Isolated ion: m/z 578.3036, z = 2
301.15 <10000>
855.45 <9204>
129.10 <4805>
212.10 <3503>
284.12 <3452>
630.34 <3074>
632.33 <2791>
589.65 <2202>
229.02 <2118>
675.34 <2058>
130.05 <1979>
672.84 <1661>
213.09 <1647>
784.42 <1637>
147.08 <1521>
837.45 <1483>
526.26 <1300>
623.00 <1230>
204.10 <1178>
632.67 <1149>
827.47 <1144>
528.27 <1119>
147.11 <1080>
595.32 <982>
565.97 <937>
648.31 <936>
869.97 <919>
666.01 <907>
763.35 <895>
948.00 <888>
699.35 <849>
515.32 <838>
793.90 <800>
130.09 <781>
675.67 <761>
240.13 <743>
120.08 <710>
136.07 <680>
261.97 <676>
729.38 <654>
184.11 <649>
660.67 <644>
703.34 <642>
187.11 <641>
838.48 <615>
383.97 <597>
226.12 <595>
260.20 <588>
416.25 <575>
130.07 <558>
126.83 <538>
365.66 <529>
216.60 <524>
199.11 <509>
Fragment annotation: 204.10: y2; 301.15: y3; 526.26: y6; 416.25: b4; 515.32: b5; 630.34: b6; 784.42: b8; 855.45: b9; 284.12: y3-NH3; 199.11: b2-NH3; 837.45: b9-H2O; 226.12: int. PGA
Candidates, best first:
  KSLSVDPGAPNA [99%]
Modified residues: none; Elemental formula: C49H82N14O18; Error: -0.4 ppm; Bond coverage: 6 of 11; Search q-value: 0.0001; Neutral mass: 1154.593 Da; Residues the ladder does not order: K1-S4, P7-G8, N11-A12

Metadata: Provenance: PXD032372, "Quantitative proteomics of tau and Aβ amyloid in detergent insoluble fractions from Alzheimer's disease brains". The specimen is from Homo sapiens. 1% sarkosyl extraction of frontal cortex, 100,000g pellet, trypsin or Lys-N digestion, stable isotope labelled standards, label-free LC-MS/MS on Orbitrap. Conditions of this sample: material: frontal cortex; clinical group: Alzheimer's disease. Digest: Lys-N. How were the spectra acquired? On Orbitrap Eclipse, using HCD.